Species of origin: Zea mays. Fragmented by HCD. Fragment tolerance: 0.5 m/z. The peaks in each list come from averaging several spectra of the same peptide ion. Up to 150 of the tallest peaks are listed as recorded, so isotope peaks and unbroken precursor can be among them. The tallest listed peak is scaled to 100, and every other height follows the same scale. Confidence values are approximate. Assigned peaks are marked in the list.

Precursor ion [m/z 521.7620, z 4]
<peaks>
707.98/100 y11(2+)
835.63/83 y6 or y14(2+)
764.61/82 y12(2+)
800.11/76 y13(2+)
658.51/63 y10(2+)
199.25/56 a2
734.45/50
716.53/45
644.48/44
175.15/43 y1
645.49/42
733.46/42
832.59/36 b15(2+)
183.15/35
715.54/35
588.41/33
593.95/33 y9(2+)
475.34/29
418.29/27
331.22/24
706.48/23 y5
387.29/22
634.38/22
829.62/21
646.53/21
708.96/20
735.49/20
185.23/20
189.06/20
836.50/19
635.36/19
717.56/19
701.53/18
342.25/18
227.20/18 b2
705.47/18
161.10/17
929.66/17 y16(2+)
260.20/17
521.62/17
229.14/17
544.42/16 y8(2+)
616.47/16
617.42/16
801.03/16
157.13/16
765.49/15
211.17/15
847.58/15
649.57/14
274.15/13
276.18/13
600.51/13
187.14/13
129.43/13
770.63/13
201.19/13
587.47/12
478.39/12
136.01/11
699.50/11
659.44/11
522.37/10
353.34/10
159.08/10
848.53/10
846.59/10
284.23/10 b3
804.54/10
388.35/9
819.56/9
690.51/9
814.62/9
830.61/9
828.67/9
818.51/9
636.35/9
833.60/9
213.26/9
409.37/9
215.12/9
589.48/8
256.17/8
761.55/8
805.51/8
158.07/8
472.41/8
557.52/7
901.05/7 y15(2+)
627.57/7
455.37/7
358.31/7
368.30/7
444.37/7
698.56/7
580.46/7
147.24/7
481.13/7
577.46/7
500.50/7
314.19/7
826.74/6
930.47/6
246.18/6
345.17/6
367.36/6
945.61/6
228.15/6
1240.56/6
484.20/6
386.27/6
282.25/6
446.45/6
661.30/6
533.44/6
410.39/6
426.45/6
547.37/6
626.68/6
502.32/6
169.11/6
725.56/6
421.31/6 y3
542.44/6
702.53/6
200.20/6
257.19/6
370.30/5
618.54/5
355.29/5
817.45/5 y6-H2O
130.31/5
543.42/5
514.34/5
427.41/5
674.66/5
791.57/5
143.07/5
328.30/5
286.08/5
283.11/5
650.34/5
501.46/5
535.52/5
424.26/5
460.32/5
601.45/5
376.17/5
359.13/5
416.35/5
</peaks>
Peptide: ILGMAALVEVHDEREMDR, 0.99
PTMs: none
Molecular formula: C87H146N26O29S2
Calculated monoisotopic mass: 2083.0190 Da
Explained intensity: 30%